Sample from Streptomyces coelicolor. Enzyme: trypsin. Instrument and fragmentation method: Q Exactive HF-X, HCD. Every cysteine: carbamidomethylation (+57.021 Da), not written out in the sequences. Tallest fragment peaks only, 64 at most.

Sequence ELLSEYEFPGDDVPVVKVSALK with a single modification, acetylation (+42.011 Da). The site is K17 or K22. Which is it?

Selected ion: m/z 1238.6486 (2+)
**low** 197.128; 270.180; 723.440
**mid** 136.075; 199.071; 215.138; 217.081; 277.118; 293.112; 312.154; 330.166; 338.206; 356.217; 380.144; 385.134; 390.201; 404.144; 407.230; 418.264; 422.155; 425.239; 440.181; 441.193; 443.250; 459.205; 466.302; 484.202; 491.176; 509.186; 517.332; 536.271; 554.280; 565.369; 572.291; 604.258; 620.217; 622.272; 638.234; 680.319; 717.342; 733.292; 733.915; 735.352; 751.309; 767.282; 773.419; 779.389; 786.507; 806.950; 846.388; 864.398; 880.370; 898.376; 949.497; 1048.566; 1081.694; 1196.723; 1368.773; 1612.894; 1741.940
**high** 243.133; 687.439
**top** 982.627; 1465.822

The ion evidence from y4 at 418.264 and y5 at 517.332 matches a modified K17 and not a modification on K22. It sits on K17: ELLSEYEFPGDDVPVVK[+42.0106]VSALK.

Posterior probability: 99%
Peak annotations:
136.075,imm. Y
197.128,int VP
199.071,int SE-H2O
215.138,a2
217.081,int SE
243.133,b2
270.180,int VK[+42.0106]
277.118,int EF
293.112,int EY
312.154,int DVP
330.166,int LSE
338.206,b3-H2O
356.217,b3
380.144,int SEY
385.134,int PGDD
404.144,int EYE-H2O
418.264,y4
422.155,int EYE
425.239,b4-H2O
440.181,int YEF
443.250,b4
466.302,int PVVK[+42.0106]
484.202,int PGDDV
509.186,int SEYE
517.332,y5
554.280,b5-H2O
565.369,int PVVK[+42.0106]V
572.291,b5
687.439,y6
717.342,b6-H2O
735.352,b6
786.507,y7
806.950,y15 2+
846.388,b7-H2O
864.398,b7
982.627,y9
1081.694,y10
1196.723,y11
1368.773,y13
1465.822,y14
1612.894,y15
1741.940,y16